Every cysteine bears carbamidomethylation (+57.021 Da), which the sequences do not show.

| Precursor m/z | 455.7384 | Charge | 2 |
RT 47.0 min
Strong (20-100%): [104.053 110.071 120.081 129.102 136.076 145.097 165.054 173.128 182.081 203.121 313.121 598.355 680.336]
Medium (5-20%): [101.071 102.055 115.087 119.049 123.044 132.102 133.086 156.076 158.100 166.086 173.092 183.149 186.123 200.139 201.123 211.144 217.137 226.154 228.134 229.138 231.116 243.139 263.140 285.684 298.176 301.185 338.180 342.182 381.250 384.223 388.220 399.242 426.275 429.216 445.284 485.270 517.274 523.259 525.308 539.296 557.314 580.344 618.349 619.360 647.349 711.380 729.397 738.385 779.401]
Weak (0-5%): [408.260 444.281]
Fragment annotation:
Imm-M 104.053
Imm-Y 136.076
a2 145.097
b2 173.092
y1 182.081
b5²⁺ 243.139
SPL internal 298.176
b3 301.185
y2 313.121
PLM internal 342.182
AKSP internal 384.223
b4 388.220
SPLM internal 429.216
b5 485.270
y4 523.259
b6-H2O 580.344
b6 598.355
b7-H2O 711.380
b7 729.397
y6 738.385
Best match: TAKSPLMY (almost certain)
PTMs: none
Elemental formula: C41H67N9O12S
Species: Homo sapiens
Order not shown by the fragments: T1-A2

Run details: The sample analysed here came from Homo sapiens. Sample conditions: material: prefrontal cortex, sarkosyl-insoluble filament extract; clinical group: FTLD-TDP type C; extract: sarkosyl-insoluble, chymotrypsin digest; fraction: 3. Digestion: chymotrypsin. Spectra were recorded on Q Exactive Plus using HCD fragmentation.